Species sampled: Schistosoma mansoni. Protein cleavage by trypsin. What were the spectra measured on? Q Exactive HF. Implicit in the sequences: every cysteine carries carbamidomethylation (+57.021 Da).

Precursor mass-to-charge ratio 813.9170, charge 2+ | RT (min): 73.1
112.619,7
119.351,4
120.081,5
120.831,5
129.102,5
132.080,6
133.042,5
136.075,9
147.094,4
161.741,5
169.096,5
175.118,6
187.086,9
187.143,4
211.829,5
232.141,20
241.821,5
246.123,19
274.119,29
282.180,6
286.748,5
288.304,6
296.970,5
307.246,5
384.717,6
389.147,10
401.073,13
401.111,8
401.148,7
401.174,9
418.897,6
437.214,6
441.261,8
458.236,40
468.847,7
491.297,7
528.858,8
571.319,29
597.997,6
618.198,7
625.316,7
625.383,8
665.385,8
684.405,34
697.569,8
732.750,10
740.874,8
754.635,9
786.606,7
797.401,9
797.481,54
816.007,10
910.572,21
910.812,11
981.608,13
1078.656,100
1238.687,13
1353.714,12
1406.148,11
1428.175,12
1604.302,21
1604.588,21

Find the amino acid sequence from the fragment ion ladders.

The 2+ precursor at m/z 813.9170 corresponds to a neutral mass of 1625.819 Da.

The y ladder begins at 19.018 (water plus a proton) and is read from the C-terminus:
y1 175.118: +156.100 = R
y2 232.141: +57.023 = G
y4 458.236: +226.095 = possibly E + P (order not shown)
y5 571.319: +113.083 = L/I
y6 684.405: +113.086 = L/I
y7 797.481: +113.076 = L/I
y8 910.572: +113.091 = L/I
y9 981.608: +71.036 = A
y10 1078.656: +97.048 = P
y11 1238.687: +160.031 = C(+57.02)
y12 1353.714: +115.027 = D
Beyond the last y ion, up to the whole peptide (MH+): 273.11 = possibly C(+57.02) + L/I, or S + W (order not shown)

b fragments, read from the N-terminus, starting with one proton (1.007):
b2 274.119: +273.112 = possibly C(+57.02) + L/I, or S + W (order not shown)
b3 389.147: +115.028 = D

What the steps support is [gap 273.112]DCPALLLL[gap 226.095]GR; they leave the rest open. Leu and Ile weigh the same, so both are written L.

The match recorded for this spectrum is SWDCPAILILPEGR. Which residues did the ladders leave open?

SW weighs 273.111, for the gap of 273.112.
PE weighs 226.095, for the gap of 226.095.
Whole peptide: calculated 1625.824 Da, measured 1625.819.

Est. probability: 99%
Fragment assignments: 133.04 -> C(cam) immonium, 169.10 -> int(PA), 175.12 -> y1, 232.14 -> y2, 246.12 -> a2, 274.12 -> b2, 282.18 -> int(PAI), 389.15 -> b3, 458.24 -> y4, 571.32 -> y5, 684.41 -> y6, 797.48 -> y7, 910.57 -> y8, 981.61 -> y9, 1078.66 -> y10, 1238.69 -> y11, 1353.71 -> y12